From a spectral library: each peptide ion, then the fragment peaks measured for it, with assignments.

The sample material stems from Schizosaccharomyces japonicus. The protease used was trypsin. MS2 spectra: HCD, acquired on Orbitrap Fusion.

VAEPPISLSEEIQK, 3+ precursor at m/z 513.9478
(110.072,55), (120.080,59), (130.086,60) "y1-NH3", (132.205,55), (143.117,64) "a2", (169.099,47), (171.031,47), (171.112,125) "b2", (173.128,137), (173.479,588),
(185.165,216), (186.086,59), (195.095,52), (206.582,49), (213.160,69), (217.132,71), (227.102,59), (245.128,55), (275.171,112) "y2", (289.059,53),
(298.176,60) "internal-PIS", (308.194,133), (346.126,83) "internal-SEE", (377.218,144), (395.228,67) "internal-PPIS", (397.210,191) "b4", (412.187,72), (435.224,85), (435.721,95), (456.309,85),
(459.213,67), (465.239,179), (491.763,96), (494.261,417) "b5", (507.893,66), (517.299,117) "y4", (540.744,70), (595.788,62), (607.351,163) "b6", (611.834,109) "y11-H2O++",
(613.301,169), (620.844,107) "y11++", (621.346,226), (630.398,81), (633.313,207), (646.345,231) "y5", (648.827,389), (651.837,64), (676.366,204) "b7-H2O", (694.377,279) "b7",
(695.372,71), (697.348,88), (728.441,176), (732.375,177), (733.374,999) "y6", (815.358,678), (841.531,87), (846.449,159) "y7", (869.443,113), (875.863,77),
(914.433,119), (915.477,67) "y8-H2O", (933.488,419) "y8", (951.987,70)
Match confidence: confident

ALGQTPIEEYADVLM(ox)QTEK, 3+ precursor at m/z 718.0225
(104.913,50), (113.895,68), (136.075,350) "Y immonium", (157.133,140) "a2", (157.696,86), (173.462,389), (173.481,948), (185.128,124) "b2", (193.801,104), (251.103,98),
(279.098,129), (297.173,103), (314.530,86), (331.696,112), (348.116,119), (374.223,111), (400.244,114), (411.761,175), (442.768,181), (454.288,773),
(455.775,207), (468.783,196), (471.259,168) "b5", (496.809,130), (505.259,142) "y4", (511.301,132), (518.309,140), (549.744,96), (549.984,112), (581.860,104),
(604.216,136), (605.339,213), (624.395,125), (652.296,556) "y5", (666.914,450), (701.383,238) "y6-CH4SO", (709.439,835), (710.379,104), (765.380,999) "y6", (810.435,183) "b8",
(818.362,220), (831.508,156), (841.406,205) "y14++", (845.430,381), (847.447,310), (849.918,190), (864.450,334) "y7", (902.539,134), (915.478,162) "y8-CH4SO", (921.474,214) "b9-H2O",
(939.477,527) "b9", (958.510,216), (979.475,741) "y8", (1029.528,136), (1050.519,459) "y9", (1102.565,162), (1288.622,162) "b12"
Match confidence: confident

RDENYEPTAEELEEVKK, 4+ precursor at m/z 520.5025
(102.055,109) "E immonium", (129.102,66) "y1-H2O", (136.075,243) "Y immonium", (147.113,74) "y1", (149.044,73), (173.467,444), (173.486,116), (177.052,61), (223.064,84), (252.368,65),
(282.050,104), (299.062,472), (301.058,180), (302.166,86), (317.138,75), (368.567,78), (401.172,127) "b3", (416.038,212), (417.032,102), (425.228,170),
(503.309,104) "y4", (515.221,770) "b4", (555.279,115), (555.612,157), (627.837,107) "y11-H2O++", (636.838,999) "y11++", (650.290,275) "a5", (655.266,122), (678.285,950) "b5", (703.374,109),
(779.344,101), (807.332,203) "b6", (1001.968,96), (1074.572,222) "y9", (1175.610,125) "y10", (1525.482,96)
Match confidence: confident

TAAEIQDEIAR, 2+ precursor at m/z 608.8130
(100.208,51), (100.216,51), (105.465,57), (105.745,45), (117.706,73), (133.060,145), (134.530,63), (139.959,65), (162.651,74), (173.092,133) "b2",
(173.116,58), (173.471,999), (178.996,65), (182.080,104), (185.164,173), (214.117,109), (348.054,91), (395.191,144), (591.306,106), (594.327,82),
(603.313,187) "y5", (731.371,349) "y6", (750.329,155), (844.452,404) "y7", (973.495,252) "y8", (986.307,107), (1003.324,257), (1044.530,283) "y9"
Match confidence: confident